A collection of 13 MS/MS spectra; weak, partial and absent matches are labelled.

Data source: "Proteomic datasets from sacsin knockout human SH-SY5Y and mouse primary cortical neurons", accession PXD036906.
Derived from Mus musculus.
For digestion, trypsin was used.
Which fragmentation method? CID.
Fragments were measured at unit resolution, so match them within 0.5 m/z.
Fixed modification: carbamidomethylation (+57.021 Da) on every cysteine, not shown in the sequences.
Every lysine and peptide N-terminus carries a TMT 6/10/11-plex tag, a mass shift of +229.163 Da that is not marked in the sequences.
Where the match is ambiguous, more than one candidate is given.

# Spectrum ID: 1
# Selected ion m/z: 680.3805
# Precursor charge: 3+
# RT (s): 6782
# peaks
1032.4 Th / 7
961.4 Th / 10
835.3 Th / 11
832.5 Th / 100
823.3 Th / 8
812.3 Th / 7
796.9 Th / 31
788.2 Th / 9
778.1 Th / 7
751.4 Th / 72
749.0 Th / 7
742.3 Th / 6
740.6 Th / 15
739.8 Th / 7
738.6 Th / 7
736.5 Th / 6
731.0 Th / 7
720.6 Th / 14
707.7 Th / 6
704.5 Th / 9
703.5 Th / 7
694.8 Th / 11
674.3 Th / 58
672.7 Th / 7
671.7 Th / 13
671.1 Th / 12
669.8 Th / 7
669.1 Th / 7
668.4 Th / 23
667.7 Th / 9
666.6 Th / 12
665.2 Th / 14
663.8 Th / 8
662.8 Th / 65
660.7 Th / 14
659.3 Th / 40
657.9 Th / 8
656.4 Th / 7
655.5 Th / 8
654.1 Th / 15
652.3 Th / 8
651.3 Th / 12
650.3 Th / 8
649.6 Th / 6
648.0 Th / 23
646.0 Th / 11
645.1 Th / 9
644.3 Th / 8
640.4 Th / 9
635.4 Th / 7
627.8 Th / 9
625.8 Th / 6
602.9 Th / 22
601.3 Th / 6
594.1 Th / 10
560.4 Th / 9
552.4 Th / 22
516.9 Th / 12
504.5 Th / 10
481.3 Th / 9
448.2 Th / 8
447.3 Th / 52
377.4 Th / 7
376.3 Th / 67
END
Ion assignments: 376.3 y1 +K, 447.3 y2 +A, 560.4 y3 +I, 720.6 y4 +C, 504.5 y7²⁺ +ATD, 644.3 b4, 961.4 b7 +FAV, 481.3 b7²⁺, 516.9 b8²⁺ +A, 552.4 b9²⁺ +A, 602.9 b10²⁺ +T, 660.7 b11²⁺ +D, 740.6 b12²⁺ +C, 796.9 b13²⁺ +I, 832.5 b14²⁺ +A, 703.5 y4-NH3, 674.3 precursor-H2O³⁺, 377.4 y1+i, 448.2 y2+i
Peptide candidates:
1) VSVEFAVAATDCIAK 99%
Mass error: +1.1 ppm | Intensity explained: 46% | Organism: Bos taurus | Measured neutral mass: 2038.120 Da

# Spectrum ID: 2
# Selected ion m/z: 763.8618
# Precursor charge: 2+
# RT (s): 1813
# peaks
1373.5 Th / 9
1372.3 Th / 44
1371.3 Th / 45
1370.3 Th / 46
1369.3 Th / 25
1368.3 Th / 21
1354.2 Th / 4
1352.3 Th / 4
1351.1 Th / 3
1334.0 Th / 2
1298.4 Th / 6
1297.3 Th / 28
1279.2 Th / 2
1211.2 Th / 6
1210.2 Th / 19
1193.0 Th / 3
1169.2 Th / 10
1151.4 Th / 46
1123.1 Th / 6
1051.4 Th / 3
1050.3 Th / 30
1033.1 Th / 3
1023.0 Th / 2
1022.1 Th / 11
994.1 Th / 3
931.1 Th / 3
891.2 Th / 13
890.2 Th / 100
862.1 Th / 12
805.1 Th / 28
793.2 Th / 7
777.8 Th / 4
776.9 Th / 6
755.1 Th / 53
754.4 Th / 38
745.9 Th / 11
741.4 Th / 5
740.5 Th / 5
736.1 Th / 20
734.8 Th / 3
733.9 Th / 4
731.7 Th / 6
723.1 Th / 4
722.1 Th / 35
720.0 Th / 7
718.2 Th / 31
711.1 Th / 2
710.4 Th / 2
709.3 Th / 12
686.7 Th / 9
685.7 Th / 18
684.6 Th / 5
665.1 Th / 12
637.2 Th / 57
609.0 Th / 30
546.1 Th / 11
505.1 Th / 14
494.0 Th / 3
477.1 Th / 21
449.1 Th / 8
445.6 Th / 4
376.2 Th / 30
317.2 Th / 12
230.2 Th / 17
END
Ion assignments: 376.2 y1 +K, 505.1 y2 +E, 665.1 y3 +C, 722.1 y4 +G, 793.2 y5 +A, 890.2 y6 +P, 445.6 y6²⁺, 1050.3 y7 +C, 1210.2 y8 +C, 317.2 b1 +S, 477.1 b2 +C, 637.2 b3 +C, 805.1 b5 +PA, 862.1 b6 +G, 1022.1 b7 +C, 1151.4 b8 +E, 449.1 a2, 609.0 a3, 755.1 precursor-H2O²⁺, 723.1 y4+i, 891.2 y6+i, 1023.0 b7+i, 1051.4 y7+i, 1211.2 y8+i
Peptide candidates:
1) SCCPAGCEK 99%
Mass error: -0.2 ppm | Intensity explained: 53% | Organism: Mus musculus | Measured neutral mass: 1525.709 Da

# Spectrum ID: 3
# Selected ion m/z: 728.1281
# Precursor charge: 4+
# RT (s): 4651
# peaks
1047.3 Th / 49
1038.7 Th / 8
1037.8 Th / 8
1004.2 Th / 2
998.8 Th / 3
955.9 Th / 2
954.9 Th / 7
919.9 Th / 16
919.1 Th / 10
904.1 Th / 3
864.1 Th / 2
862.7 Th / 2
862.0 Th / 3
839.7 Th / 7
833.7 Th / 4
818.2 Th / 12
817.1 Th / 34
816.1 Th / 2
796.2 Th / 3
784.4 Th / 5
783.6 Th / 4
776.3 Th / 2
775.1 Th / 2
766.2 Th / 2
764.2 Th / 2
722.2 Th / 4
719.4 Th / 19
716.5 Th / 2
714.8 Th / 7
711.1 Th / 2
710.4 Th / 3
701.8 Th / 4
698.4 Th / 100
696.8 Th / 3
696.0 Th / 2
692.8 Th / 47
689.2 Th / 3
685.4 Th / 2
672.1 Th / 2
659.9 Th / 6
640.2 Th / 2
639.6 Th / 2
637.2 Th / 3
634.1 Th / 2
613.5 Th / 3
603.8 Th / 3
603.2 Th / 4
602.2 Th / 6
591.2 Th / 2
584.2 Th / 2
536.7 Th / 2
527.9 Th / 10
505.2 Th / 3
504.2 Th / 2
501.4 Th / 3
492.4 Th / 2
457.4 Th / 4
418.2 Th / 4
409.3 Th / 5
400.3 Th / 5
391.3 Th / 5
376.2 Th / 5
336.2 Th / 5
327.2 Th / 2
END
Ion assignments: 376.2 y1 +K, 862.0 y13²⁺, 919.9 y14²⁺ +N[Deamidated], 954.9 y15²⁺ +A, 1047.3 y17²⁺ +PS, 698.4 y17³⁺, 418.2 b2 +ST, 602.2 b4 +PS, 689.2 b5 +S, 817.1 b6 +Q, 527.9 b9-H2O²⁺, 818.2 b6+i
Peptide candidates:
1) STPSSQPSAN[Deamidated]GVQTEGLDYDRLK 85%
2) something else 15%
Mass error: +0.4 ppm | Intensity explained: 51% | Organism: Mus musculus | Measured neutral mass: 2908.483 Da

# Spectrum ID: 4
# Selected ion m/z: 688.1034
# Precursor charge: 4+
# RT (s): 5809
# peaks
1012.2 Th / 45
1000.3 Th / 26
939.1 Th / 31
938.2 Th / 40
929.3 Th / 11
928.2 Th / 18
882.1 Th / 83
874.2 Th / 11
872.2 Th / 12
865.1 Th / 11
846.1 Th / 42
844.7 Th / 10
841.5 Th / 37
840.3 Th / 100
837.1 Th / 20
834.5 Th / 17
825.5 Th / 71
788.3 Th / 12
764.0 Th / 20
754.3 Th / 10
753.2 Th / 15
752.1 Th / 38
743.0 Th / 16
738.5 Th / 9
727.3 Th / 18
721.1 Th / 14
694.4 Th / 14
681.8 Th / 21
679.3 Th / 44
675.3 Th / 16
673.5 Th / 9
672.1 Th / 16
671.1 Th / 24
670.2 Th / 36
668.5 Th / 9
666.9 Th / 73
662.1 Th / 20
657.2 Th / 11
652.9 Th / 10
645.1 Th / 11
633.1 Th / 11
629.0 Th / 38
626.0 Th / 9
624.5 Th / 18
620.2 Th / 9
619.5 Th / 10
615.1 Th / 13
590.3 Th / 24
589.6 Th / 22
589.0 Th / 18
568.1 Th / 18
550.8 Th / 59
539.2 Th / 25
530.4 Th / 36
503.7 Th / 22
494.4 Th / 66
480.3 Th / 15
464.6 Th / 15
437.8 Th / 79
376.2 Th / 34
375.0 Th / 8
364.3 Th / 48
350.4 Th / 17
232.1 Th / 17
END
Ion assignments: 232.1 y2 +GR, 530.4 y9²⁺, 694.4 y12²⁺ +NVD, 825.5 y14²⁺ +FN[Deamidated], 882.1 y15²⁺ +L, 938.2 y16²⁺ +I, 1012.2 y17²⁺ +F, 675.3 y17³⁺, 590.3 b3 +VNF, 727.3 b4 +H, 364.3 b4²⁺, 437.8 b5²⁺ +F, 494.4 b6²⁺ +I, 624.5 b8²⁺ +LF, 681.8 b9²⁺ +N[Deamidated], 788.3 b11²⁺ +NV, 846.1 b12²⁺ +D, 666.9 b15³⁺ +GHL, 840.3 b19³⁺, 550.8 b7²⁺ or y14³⁺, 752.1 y6 or y13²⁺
Peptide candidates:
1) VNFHFILFN[Deamidated]NVDGHLYELDGR 85%
2) VNFHFILFNN[Deamidated]VDGHLYELDGR 10%
Too few site-determining ions to place the modification firmly.
Mass error: -0.7 ppm | Intensity explained: 55% | Organism: Mus musculus | Measured neutral mass: 2748.384 Da

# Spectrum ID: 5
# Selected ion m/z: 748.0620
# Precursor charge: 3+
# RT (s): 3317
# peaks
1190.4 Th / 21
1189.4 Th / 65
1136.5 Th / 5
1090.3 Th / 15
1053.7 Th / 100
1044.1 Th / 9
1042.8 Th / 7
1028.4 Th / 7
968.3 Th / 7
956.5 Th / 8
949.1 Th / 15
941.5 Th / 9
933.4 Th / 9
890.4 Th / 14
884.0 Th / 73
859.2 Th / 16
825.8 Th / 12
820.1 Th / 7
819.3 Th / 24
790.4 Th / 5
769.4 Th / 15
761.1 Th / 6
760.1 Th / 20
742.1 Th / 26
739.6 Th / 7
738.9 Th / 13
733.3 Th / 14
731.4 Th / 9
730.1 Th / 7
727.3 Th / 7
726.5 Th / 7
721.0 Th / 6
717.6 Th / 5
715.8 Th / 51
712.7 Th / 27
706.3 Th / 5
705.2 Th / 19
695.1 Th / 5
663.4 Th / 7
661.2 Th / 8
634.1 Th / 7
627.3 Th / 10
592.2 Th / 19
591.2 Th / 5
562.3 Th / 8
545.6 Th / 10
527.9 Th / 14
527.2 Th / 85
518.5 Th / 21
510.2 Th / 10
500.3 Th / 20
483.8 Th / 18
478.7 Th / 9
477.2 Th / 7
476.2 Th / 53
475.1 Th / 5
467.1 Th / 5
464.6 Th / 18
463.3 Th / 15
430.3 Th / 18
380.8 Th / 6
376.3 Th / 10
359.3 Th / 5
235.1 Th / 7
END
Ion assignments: 376.3 y1 +K, 463.3 y2 +S, 592.2 y3 +E, 705.2 y4 +L, 819.3 y5 +N, 956.5 y6 +H, 478.7 y6²⁺, 1053.7 y7 +P, 527.2 y7²⁺, 884.0 y14²⁺, 941.5 y15²⁺ +N[Deamidated], 476.2 b2 +MN[Deamidated], 661.2 b4 +GQ, 760.1 b5 +V, 859.2 b6 +V, 430.3 b6²⁺, 1090.3 b8 +CA, 545.6 b8²⁺, 1189.4 b9 +V, 712.7 b11²⁺ +PH, 769.4 b12²⁺ +N, 825.8 b13²⁺ +L, 890.4 b14²⁺ +E, 477.2 b2+i, 706.3 y4+i, 761.1 b5+i, 820.1 y5+i, 1190.4 b9+i
Peptide candidates:
1) MN[Deamidated]GQVVCAVPHNLESK 98%
Mass error: -0.4 ppm | Intensity explained: 64% | Organism: Mus musculus | Measured neutral mass: 2241.164 Da

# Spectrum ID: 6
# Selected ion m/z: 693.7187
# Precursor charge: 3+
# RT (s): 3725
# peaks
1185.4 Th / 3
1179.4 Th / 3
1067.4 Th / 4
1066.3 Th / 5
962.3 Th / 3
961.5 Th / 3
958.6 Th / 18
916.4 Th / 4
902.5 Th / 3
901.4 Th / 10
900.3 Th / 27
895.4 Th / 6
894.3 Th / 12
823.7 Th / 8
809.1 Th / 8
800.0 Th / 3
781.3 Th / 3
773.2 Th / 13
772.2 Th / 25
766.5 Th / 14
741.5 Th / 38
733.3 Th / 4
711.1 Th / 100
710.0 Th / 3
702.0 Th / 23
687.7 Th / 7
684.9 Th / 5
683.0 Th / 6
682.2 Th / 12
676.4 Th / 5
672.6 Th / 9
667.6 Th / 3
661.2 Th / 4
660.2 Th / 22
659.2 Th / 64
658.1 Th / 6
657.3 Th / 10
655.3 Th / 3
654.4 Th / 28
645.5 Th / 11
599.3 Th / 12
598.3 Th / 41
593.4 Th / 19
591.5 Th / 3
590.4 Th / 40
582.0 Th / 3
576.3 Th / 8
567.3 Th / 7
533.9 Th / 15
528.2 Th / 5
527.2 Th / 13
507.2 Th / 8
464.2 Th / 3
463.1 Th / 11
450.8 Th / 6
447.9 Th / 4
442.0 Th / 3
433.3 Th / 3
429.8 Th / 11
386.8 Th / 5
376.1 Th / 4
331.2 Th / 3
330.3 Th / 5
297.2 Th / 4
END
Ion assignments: 376.1 y3 +NSR, 463.1 y4 +S, 659.2 y6 +PV, 772.2 y7 +L, 900.3 y8 +Q, 507.2 y9²⁺ +I, 593.4 y11²⁺ +N[Deamidated]G, 657.3 y12²⁺ +Q, 741.5 y14²⁺ +PA, 527.2 b3 +TPV, 598.3 b4 +A, 894.3 b7 +PAQ, 1066.3 b9 +N[Deamidated]G, 533.9 b9²⁺, 590.4 b10²⁺ +I, 654.4 b11²⁺ +Q, 711.1 b12²⁺ +L, 645.5 b11-H2O²⁺, 702.0 b12-H2O²⁺, 464.2 y4+i, 528.2 b3+i, 599.3 b4+i, 660.2 y6+i, 773.2 y7+i, 895.4 b7+i, 901.4 y8+i, 1067.4 b9+i
Peptide candidates:
1) TPVAPAQN[Deamidated]GIQLPVSNSR 95%
Mass error: +0.9 ppm | Intensity explained: 73% | Organism: Mus musculus | Measured neutral mass: 2078.134 Da

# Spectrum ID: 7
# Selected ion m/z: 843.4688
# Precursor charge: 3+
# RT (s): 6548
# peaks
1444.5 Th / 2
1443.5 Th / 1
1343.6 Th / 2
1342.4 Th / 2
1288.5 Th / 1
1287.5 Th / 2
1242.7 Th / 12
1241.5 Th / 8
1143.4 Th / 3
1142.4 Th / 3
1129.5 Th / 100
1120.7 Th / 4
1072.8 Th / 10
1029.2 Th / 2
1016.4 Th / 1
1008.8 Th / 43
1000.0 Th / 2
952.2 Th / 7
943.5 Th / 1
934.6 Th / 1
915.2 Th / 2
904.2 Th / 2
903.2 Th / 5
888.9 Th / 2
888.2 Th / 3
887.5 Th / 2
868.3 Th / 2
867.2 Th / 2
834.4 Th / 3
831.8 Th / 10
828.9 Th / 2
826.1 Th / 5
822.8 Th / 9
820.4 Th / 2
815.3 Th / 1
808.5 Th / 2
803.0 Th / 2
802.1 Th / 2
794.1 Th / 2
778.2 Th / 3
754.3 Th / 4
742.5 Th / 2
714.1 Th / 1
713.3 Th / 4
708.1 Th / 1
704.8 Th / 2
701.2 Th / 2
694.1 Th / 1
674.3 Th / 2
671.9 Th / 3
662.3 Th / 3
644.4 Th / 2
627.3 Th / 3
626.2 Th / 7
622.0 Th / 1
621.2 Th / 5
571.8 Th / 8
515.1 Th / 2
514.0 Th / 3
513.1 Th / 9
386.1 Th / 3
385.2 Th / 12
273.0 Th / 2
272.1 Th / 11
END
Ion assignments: 272.1 y2 +PR, 385.2 y3 +I, 513.1 y4 +Q, 626.2 y5 +L, 754.3 y6 +Q, 1287.5 y10, 674.3 b4, 802.1 b5 +Q, 915.2 b6 +L, 1142.4 b8 +NL, 1241.5 b9 +V, 621.2 b9²⁺, 671.9 b10²⁺ +T, 831.8 b12²⁺ +TW[Dioxidation], 1008.8 b15²⁺ +LQL, 1072.8 b16²⁺ +Q, 1129.5 b17²⁺ +I, 713.3 b11-H2O²⁺, 822.8 b12-H2O²⁺ or b12-NH3²⁺, 386.1 y3+i, 514.0 y4+i, 627.3 y5+i, 1143.4 b8+i, 1288.5 y10+i
Peptide candidates:
1) DVTEQLNLVTTW[Dioxidation]LQLQIPR 40%
2) something else 60%
Measured neutral mass: 2527.385 Da

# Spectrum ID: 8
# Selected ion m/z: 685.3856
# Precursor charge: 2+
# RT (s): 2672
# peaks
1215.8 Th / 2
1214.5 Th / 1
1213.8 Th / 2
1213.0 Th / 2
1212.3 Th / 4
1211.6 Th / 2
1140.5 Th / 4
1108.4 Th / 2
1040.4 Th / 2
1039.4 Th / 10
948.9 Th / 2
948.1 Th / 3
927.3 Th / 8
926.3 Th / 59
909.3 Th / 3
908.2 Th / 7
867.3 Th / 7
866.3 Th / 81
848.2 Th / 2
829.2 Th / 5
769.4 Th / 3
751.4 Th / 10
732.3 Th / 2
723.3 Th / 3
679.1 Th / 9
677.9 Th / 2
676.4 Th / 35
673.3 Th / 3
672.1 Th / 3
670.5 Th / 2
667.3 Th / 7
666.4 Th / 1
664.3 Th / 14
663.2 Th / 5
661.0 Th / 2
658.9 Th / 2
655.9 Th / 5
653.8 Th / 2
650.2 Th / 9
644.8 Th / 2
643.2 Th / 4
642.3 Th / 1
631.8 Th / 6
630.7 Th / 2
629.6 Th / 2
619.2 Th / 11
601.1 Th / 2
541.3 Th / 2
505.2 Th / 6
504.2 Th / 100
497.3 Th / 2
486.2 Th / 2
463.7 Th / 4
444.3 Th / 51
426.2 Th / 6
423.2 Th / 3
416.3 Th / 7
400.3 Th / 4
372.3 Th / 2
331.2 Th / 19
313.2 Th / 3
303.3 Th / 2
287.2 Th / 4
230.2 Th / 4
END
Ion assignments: 504.2 y5, 619.2 y6 +N[Deamidated], 829.2 y8 +PL, 926.3 y9 +P, 463.7 y9²⁺, 1039.4 y10 +L, 331.2 b1 +T, 444.3 b2 +L, 541.3 b3 +P, 751.4 b5 +PL, 866.3 b6 +N[Deamidated], 601.1 y6-H2O, 908.2 y9-H2O, 426.2 b2-H2O, 303.3 a1, 416.3 a2, 676.4 precursor-H2O²⁺, 505.2 y5+i, 867.3 b6+i, 927.3 y9+i, 1040.4 y10+i
Peptide candidates:
1) TLPPLN[Deamidated]GGQSR 99%
Mass error: +0.2 ppm | Intensity explained: 75% | Organism: Mus musculus | Measured neutral mass: 1368.757 Da

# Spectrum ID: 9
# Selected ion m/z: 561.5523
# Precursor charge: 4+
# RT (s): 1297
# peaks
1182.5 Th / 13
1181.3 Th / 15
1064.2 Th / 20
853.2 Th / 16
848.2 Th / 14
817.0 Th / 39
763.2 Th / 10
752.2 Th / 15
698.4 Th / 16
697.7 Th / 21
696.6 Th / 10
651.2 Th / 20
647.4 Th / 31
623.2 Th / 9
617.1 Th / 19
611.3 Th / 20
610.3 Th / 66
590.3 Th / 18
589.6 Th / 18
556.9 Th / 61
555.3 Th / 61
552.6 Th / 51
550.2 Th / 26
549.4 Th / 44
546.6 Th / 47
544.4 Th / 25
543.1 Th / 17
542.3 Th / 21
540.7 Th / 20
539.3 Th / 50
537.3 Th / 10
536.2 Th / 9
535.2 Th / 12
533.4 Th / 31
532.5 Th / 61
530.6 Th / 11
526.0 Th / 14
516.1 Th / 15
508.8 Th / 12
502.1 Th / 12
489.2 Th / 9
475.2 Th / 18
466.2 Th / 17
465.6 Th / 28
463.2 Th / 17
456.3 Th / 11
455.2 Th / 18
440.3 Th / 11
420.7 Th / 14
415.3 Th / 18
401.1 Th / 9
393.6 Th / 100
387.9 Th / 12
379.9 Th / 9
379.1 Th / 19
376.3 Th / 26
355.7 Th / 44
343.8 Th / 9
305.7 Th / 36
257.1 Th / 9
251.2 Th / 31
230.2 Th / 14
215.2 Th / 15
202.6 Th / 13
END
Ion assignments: 376.3 y1 +K, 257.1 y2²⁺ +H, 610.3 y3 +P, 305.7 y3²⁺, 647.4 y7²⁺, 502.1 b3 +NSA, 617.1 b4 +D, 848.2 b6 +CA, 475.2 b7²⁺ +T, 1064.2 b8 +D, 532.5 b8²⁺, 589.6 b9²⁺ +N, 817.0 b11²⁺ +PK, 623.2 b13³⁺ +PH, 556.9 precursor-H2O⁴⁺, 611.3 y3+i
Peptide candidates:
1) NSADCATDNPKPHK as its M+1 isotope 99%
Intensity explained: 31% | Organism: Mus musculus | Measured neutral mass: 2242.180 Da (M+1 peak)

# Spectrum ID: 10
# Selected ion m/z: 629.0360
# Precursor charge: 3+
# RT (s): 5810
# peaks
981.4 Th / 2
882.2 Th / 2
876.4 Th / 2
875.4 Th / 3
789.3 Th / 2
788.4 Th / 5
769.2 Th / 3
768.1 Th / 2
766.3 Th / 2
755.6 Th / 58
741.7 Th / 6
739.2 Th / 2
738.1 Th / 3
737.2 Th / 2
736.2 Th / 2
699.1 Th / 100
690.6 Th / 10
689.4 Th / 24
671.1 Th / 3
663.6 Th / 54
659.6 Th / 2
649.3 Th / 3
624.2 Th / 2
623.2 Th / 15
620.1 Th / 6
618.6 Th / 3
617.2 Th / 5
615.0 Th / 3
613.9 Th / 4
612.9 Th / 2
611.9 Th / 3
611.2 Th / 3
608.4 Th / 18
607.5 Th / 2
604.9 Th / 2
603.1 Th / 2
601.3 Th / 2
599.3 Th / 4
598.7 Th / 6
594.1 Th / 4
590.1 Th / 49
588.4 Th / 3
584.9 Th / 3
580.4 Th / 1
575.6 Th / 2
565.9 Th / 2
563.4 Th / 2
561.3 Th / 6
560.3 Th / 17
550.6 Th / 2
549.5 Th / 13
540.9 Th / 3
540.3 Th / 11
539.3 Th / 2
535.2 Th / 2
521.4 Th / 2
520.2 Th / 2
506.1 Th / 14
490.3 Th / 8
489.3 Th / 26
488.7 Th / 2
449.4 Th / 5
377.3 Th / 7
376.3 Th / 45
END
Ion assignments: 376.3 y1 +K, 489.3 y2 +L, 560.3 y3 +A, 689.4 y4 +E, 788.4 y5 +V, 875.4 y6 +S, 506.1 b6²⁺, 549.5 b7²⁺ +S, 663.6 b9²⁺ +VE, 699.1 b10²⁺ +A, 755.6 b11²⁺ +L, 540.3 b7-H2O²⁺, 590.1 b8-H2O²⁺, 623.2 precursor-H2O³⁺, 377.3 y1+i, 490.3 y2+i, 561.3 y3+i, 789.3 y5+i, 876.4 y6+i
Peptide candidates:
1) AHQLW[Dioxidation]LSVEALK 85%
2) something else 15%
Mass error: -0.7 ppm | Intensity explained: 76% | Organism: Mus musculus | Measured neutral mass: 1884.086 Da

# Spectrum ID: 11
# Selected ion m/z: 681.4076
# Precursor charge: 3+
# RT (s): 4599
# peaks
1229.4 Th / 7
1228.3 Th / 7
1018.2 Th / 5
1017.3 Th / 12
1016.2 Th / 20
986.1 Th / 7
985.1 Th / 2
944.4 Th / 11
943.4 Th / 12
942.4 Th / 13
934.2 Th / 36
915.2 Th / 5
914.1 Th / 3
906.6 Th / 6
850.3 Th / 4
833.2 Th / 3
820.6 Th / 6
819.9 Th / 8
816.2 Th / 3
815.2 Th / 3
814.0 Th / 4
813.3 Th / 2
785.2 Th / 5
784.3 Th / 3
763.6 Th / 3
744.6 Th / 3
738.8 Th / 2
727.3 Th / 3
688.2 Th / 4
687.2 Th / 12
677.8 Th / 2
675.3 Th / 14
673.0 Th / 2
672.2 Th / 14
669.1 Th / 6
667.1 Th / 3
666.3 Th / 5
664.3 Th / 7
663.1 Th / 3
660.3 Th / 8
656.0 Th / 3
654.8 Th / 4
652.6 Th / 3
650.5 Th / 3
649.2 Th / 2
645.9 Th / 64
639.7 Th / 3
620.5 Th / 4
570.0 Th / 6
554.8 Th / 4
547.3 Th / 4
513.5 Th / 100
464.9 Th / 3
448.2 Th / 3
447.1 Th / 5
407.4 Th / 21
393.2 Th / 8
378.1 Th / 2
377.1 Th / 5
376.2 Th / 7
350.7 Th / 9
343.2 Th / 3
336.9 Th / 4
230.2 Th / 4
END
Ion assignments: 687.2 y6, 1016.2 y9 +LTD, 1228.3 y11 +PD, 343.2 b1 +I, 350.7 b2²⁺ +K, 813.3 b3 +I, 407.4 b3²⁺, 513.5 b5²⁺ +PD, 677.8 b8²⁺ +LTD, 727.3 b9²⁺ +V, 819.9 b11²⁺ +NA, 934.2 b13²⁺ +ID, 672.2 a2, 393.2 y7-NH3²⁺ or y7-H2O²⁺, 675.3 precursor-H2O³⁺, 688.2 y6+i, 1017.3 y9+i
Peptide candidates:
1) IKIPDLTDVNAIDR as its M+1 isotope 99%
Intensity explained: 50% | Organism: Mus musculus | Measured neutral mass: 2041.201 Da (M+1 peak)

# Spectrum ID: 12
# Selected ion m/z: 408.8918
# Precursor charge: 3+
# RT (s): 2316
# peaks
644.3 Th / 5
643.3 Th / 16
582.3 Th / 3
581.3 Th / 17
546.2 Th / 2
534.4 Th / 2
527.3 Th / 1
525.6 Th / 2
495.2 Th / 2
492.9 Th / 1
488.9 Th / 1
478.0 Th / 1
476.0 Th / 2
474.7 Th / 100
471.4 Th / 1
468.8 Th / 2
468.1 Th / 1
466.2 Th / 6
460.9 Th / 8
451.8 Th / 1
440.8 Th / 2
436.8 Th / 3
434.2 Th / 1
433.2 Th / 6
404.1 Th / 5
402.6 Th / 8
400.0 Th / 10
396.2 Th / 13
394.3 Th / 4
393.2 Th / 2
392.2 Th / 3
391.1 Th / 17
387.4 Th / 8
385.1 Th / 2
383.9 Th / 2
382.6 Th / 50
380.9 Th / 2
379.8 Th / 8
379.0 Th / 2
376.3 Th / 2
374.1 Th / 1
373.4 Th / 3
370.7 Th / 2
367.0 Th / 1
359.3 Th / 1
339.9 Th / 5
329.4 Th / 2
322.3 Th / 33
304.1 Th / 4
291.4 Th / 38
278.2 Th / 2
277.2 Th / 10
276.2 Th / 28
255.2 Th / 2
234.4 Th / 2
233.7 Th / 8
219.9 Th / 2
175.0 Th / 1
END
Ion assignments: 304.1 y2 +ER, 433.2 y3 +E, 546.2 y4 +L, 643.3 y5 +P, 322.3 y5²⁺, 379.8 y6²⁺ +D, 466.2 b2 +VH, 233.7 b2²⁺, 581.3 b3 +D, 291.4 b3²⁺, 396.2 b5²⁺ +PL, 434.2 y3+i, 582.3 b3+i, 644.3 y5+i
Peptide candidates:
1) VHDPLEER as its M+1 isotope 99%
Intensity explained: 34% | Organism: Mus musculus | Measured neutral mass: 1223.654 Da (M+1 peak)

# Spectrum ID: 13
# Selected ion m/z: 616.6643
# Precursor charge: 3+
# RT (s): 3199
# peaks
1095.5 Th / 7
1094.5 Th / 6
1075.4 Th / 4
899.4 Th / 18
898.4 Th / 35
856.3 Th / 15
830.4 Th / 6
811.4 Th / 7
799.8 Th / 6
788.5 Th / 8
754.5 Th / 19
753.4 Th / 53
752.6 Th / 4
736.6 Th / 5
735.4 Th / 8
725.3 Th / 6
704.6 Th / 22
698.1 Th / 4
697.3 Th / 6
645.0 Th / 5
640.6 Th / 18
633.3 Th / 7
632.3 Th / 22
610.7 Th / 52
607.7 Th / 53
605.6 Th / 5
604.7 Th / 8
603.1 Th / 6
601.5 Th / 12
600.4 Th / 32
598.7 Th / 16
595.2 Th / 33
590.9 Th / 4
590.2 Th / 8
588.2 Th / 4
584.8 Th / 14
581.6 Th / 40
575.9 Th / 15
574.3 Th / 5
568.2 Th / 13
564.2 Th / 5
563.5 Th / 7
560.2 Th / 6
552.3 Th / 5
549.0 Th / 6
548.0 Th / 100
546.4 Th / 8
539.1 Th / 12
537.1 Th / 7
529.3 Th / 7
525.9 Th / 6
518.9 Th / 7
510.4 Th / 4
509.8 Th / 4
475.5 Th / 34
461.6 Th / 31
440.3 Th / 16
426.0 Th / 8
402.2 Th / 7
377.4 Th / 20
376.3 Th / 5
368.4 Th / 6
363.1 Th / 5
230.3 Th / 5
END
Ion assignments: 568.2 y5, 697.3 y6 +E, 811.4 y7 +N, 898.4 y8 +S, 1094.5 y10 +PV, 548.0 y10²⁺, 529.3 b2 +WL, 753.4 b4 +SH, 377.4 b4²⁺, 426.0 b5²⁺ +P, 475.5 b6²⁺ +V, 518.9 b7²⁺ +S, 575.9 b8²⁺ +N, 640.6 b9²⁺ +E, 704.6 b10²⁺ +Q, 788.5 b12²⁺ +PA, 735.4 b4-H2O, 440.3 y4 or y12³⁺, 610.7 precursor-H2O³⁺, 754.5 b4+i, 899.4 y8+i
Peptide candidates:
1) WLSHPVSNEQPAPR as its M+1 isotope 99%
Intensity explained: 50% | Organism: Mus musculus | Measured neutral mass: 1846.971 Da (M+1 peak)